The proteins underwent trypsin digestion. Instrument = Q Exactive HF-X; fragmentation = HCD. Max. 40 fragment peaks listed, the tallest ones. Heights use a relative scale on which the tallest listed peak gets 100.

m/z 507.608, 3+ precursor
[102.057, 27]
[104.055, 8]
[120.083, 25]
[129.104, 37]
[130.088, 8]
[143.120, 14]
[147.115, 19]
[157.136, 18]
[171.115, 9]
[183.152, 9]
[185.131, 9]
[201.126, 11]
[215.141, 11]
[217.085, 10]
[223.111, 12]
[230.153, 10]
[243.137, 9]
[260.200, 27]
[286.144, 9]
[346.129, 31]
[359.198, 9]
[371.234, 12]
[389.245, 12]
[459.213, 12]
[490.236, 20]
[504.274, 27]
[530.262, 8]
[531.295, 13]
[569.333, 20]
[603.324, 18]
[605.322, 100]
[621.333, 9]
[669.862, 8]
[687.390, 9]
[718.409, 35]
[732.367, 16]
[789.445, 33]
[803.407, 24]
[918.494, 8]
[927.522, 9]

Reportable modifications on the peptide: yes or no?
No, nothing to report.

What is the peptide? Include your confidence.
TKEMLEALTDEIK - high

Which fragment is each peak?
imm(E) = 102.06, imm(M) = 104.06, y1-H2O = 129.10, y1-NH3 = 130.09, y1 = 147.12, int(AL-CO) = 157.14, int(AL) = 185.13, int(LT) = 215.14, int(TD) = 217.09, b2 = 230.15, int(LE) = 243.14, y2 = 260.20, int(TDE) = 346.13, b3 = 359.20, y3-H2O = 371.23, y3 = 389.25, int(LTDE) = 459.21, b4 = 490.24, y4 = 504.27, b5 = 603.32, y5 = 605.32, y6 = 718.41, b6 = 732.37, y7 = 789.45, b7 = 803.41, y8 = 918.49

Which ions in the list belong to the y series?
y1, y2, y3, y4, y5, y6, y7 and y8.